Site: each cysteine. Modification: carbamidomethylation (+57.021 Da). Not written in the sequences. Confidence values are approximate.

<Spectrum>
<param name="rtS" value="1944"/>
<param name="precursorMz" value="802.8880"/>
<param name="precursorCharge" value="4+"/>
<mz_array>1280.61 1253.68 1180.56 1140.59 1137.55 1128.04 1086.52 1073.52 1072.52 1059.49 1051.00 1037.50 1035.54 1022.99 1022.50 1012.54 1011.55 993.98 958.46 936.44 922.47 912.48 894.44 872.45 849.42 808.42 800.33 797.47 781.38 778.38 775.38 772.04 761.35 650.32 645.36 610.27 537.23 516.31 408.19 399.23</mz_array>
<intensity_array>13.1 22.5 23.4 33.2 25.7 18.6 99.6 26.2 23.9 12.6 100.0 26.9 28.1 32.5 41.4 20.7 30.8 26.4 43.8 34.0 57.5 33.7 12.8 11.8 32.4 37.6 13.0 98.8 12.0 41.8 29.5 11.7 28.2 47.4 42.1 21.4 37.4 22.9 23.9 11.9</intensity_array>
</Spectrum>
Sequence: SDLSRELEEISERLEEAGGATSAQIEM(+15.99)NK
Confidence: very likely
Mods: oxidation on M27; Molecular formula: C130H218N38O54S; Cleavages seen: 12 of 28; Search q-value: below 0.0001
Explained peaks:
  1051.00 b19²⁺
  1086.52 b20²⁺
  650.32 y5
  958.46 b16²⁺
  778.38 y6
  1022.50 b18²⁺
  537.23 y4
  936.44 y8
  849.42 y7
  761.35 y6-NH3
  1037.50 y9
  993.98 b17²⁺
  408.19 y3
  1180.56 b22²⁺
  1128.04 b21-H2O²⁺
  1059.49 b9
  399.23 internal-REL
  872.45 y8-CH4SO

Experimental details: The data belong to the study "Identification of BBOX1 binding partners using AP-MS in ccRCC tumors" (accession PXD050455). organism=Homo sapiens. Conditions of this sample: material: cell-derived xenograft tumor; extract: HA-agarose immunoprecipitate, tryptic digest. The protease here was trypsin. These are HCD spectra acquired on Q Exactive HF.